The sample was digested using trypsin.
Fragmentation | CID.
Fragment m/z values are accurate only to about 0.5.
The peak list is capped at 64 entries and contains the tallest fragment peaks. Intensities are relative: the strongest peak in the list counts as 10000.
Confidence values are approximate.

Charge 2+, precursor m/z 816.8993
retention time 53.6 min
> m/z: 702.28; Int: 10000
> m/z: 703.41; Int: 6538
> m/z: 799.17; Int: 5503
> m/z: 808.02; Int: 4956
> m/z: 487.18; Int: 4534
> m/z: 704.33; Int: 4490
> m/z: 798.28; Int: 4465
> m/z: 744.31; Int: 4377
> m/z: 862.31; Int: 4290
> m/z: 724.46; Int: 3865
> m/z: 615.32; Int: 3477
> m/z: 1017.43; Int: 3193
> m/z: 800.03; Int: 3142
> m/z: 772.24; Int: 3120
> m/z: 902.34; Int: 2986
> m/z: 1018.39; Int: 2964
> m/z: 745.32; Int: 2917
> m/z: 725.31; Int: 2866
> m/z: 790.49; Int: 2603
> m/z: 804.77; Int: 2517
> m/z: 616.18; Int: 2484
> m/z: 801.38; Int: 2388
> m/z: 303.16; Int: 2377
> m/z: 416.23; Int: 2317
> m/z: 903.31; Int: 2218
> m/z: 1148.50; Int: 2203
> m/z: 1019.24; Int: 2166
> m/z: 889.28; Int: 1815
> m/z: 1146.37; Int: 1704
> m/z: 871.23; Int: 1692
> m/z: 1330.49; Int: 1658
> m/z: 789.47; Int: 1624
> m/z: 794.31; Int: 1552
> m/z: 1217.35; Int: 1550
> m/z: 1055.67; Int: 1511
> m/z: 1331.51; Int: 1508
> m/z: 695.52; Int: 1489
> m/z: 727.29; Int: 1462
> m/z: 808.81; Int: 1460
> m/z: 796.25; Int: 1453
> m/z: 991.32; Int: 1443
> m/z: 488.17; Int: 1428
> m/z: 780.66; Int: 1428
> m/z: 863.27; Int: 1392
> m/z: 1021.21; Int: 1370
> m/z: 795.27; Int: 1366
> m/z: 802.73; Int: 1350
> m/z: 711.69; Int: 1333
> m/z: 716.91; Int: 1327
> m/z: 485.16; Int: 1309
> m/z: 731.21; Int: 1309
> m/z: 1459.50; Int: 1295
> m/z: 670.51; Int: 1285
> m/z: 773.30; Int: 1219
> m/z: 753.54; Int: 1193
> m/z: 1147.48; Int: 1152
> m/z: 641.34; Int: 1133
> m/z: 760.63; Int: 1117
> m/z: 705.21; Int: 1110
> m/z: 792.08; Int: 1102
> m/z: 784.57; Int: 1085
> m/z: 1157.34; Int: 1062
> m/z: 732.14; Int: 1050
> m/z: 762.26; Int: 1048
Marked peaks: 303.16 -> y2, 416.23 -> y3, 487.18 -> y4, 615.32 -> y5, 744.31 -> y6, 902.34 -> y8, 1017.43 -> y9, 1148.50 -> y10, 485.16 -> b4, 731.21 -> b6, 889.28 -> b8, 1146.37 -> b10, 1217.35 -> b11, 1330.49 -> b12, 727.29 -> y6-NH3, 871.23 -> b8-H2O, 808.02 -> p-H2O(2+), 488.17 -> y4+i, 903.31 -> y8+i, 1147.48 -> b10+i, 1331.51 -> b12+i
Candidate: ILEEMDSAEQALQR
Match probability: 99%
Theoretical neutral mass: 1631.7825 Da | Precursor mass error: +1.0 ppm | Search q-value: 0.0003